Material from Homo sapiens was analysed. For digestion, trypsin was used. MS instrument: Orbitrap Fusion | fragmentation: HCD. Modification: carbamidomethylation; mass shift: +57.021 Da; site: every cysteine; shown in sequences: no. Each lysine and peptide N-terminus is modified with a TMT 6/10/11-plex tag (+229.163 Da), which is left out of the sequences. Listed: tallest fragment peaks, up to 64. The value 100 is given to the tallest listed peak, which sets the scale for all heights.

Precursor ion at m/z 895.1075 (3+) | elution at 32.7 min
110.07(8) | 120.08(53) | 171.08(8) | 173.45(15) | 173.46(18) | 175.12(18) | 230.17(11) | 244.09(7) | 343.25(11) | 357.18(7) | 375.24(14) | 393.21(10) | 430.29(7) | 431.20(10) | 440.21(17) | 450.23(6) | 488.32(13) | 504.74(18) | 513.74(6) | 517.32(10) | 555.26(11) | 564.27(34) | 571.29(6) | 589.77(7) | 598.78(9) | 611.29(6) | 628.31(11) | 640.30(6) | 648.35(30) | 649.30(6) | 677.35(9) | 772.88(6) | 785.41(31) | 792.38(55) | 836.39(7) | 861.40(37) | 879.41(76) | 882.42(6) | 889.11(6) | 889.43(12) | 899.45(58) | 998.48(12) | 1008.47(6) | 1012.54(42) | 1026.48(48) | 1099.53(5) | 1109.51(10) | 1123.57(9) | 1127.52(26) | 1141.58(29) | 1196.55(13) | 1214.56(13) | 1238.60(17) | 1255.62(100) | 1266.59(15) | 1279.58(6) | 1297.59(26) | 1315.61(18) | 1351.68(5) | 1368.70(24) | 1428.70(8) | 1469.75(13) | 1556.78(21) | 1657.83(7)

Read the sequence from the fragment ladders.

In neutral form, the 3+ precursor at m/z 895.1075 has a mass of 2682.301 Da.

Here is the y series, read from the C-terminus and starting from water plus a proton (19.018):
y1 175.12: +156.10 = R
y3 375.24: +200.12 = maybe L/I + S, or T + V; order not shown
y4 488.32: +113.08 = L/I
y5 648.35: +160.03 = C(+57.02)
y6 785.41: +137.06 = H
y7 899.45: +114.04 = N
y8 1012.54: +113.09 = L/I
y9 1141.58: +129.04 = E
y10 1255.62: +114.04 = N
y11 1368.70: +113.08 = L/I
y12 1469.75: +101.05 = T
y13 1556.78: +87.03 = S
y14 1657.83: +101.05 = T
Interval from the last y ion to the full peptide (MH+): 1025.48 = an unread stretch

b ladder from the N-terminus, baseline proton = 1.007:
b1 343.25: +342.24 = L/I with the terminal +229.16
b2 430.29: +87.04 = S
b3 517.32: +87.03 = S
b4 677.35: +160.03 = C(+57.02)
b5 792.38: +115.03 = D
b6 879.41: +87.03 = S
b7 1026.48: +147.07 = F
b8 1127.52: +101.04 = T
b9 1214.56: +87.04 = S
b10 1315.61: +101.05 = T
b11 1428.70: +113.09 = L/I

The steps fix LSSCDSFTSTLNELNHCL[200.12]R, where a mass stands for residues that they leave open. Any L could be I.

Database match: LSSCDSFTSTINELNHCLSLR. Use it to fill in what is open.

SL weighs 200.116, for the gap of 200.12.
The peptide's calculated mass is 2682.294 Da.

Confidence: very strong, 99%
Identified fragments: 110.07 [imm H], 120.08 [imm F], 175.12 [y1], 230.17 [tag ion], 244.09 [NE internal], 343.25 [b1], 357.18 [INE internal], 375.24 [y3], 393.21 [y6++], 430.29 [b2], 450.23 [y7++], 488.32 [y4], 517.32 [b3], 571.29 [y9++], 628.31 [y10++], 648.35 [y5], 677.35 [b4], 785.41 [y6], 792.38 [b5], 861.40 [b6-H2O], 879.41 [b6], 882.42 [y7-NH3], 889.11 [precursor-H2O+++], 889.43 [precursor-NH3+++], 899.45 [y7], 998.48 [a7], 1008.47 [b7-H2O], 1012.54 [y8], 1026.48 [b7], 1099.53 [a8], 1109.51 [b8-H2O], 1123.57 [y9-H2O], 1127.52 [b8], 1141.58 [y9], 1196.55 [b9-H2O], 1214.56 [b9], 1238.60 [y10-NH3], 1255.62 [y10], 1297.59 [b10-H2O], 1315.61 [b10], 1351.68 [y11-NH3], 1368.70 [y11], 1428.70 [b11], 1469.75 [y12], 1556.78 [y13], 1657.83 [y14]